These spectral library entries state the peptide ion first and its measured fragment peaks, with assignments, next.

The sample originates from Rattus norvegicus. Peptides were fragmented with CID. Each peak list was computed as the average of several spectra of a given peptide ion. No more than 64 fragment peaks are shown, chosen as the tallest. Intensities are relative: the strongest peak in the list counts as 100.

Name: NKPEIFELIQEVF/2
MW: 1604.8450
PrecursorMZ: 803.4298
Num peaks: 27
120.067 42
242.133 25
243.133 40 internal EI
258.100 42
340.200 58 b(3)
357.200 30
371.200 26 internal IQE
487.267 27 internal PEIF
522.267 37 y(4)
582.333 60 b(5)
613.267 31
614.333 19
616.300 42 internal PEIFE
671.367 51 b(11)^2+
712.367 33 b(6)-17
720.900 100 b(12)^2+
729.367 46
842.467 28
858.433 61 b(7)
971.533 93 b(8)
992.033 26
1084.633 80 b(9)
1099.567 28
1212.667 42 b(10)
1227.633 32
1341.667 40 b(11)
1363.733 29 y(11)
How sure: very high, 99%

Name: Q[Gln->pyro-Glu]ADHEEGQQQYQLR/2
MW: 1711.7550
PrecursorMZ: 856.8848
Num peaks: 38
175.133 4
258.100 1
272.167 2
288.233 4
407.167 10 a(4)
416.267 7 y(3)
435.167 19 b(4)
474.233 2
527.233 1
536.200 6 a(5)
546.200 2 b(5)-18
564.200 24 b(5)
579.300 10 y(4)
665.233 3
693.233 27 b(6)
707.367 20 y(5)
708.300 11
750.267 6 b(7)
767.300 4
818.400 3 y(6)-17
835.433 15 y(6)
861.367 100
878.333 14 b(8)
928.433 3
945.400 2
963.467 7 y(7)
988.367 3 b(9)-18
1003.467 5 y(8)-17
1006.367 10 b(9)
1020.500 38 y(8)
1106.367 1
1134.433 20 b(10)
1149.567 40 y(9)
1260.600 4 y(10)-18
1278.600 53 y(10)
1297.467 14 b(11)
1425.567 8 b(12)
1538.633 14 b(13)
How sure: very high, 99%